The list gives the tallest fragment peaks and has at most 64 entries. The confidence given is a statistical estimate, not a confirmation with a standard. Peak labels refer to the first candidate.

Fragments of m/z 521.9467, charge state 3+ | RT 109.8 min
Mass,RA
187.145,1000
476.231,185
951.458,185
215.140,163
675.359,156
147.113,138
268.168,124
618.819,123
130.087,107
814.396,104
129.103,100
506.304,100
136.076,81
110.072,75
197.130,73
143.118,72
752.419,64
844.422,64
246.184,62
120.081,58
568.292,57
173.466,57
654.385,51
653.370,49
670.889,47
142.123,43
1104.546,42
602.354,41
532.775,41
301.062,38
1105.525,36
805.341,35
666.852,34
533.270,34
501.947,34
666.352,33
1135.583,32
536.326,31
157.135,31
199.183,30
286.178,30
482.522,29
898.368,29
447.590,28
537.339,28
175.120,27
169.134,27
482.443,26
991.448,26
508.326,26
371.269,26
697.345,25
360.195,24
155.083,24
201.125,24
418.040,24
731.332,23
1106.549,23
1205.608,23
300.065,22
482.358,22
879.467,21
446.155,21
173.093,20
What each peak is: y1 (147.113); y2 (246.184); y4 (506.304); y5 (653.370); y6 (814.396); y7 (951.458); y7²⁺ (476.231); y8²⁺ (532.775); y9 (1135.583); y9²⁺ (568.292); y10²⁺ (618.819); y11²⁺ (675.359); b2 (215.140); y1-H2O (129.103); y1-NH3 (130.087); y11-H2O²⁺ (666.352); y11-NH3²⁺ (666.852); b2-H2O (197.130); a2 (187.145); TA-H2O internal (155.083); TA internal (173.093); LTA-H2O internal (268.168); LTA internal (286.178); PYV internal (360.195); HC[+58.0055]F internal (446.155); immonium H (110.072); immonium F (120.081); immonium Y (136.076)
Top candidate: TILTAIHC[+58.0055]FPYVK
Posterior probability: 0.99
Not ruled out: none
Explained intensity: 72%; Organism: Homo sapiens; Precursor neutral mass: 1562.818 Da; Residues whose order the peaks leave open: T1-I2, P10-Y11

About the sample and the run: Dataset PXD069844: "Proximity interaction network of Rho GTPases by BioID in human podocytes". Origin (species): Homo sapiens. Digestion of the proteins employed trypsin. These spectra were measured on Orbitrap Fusion.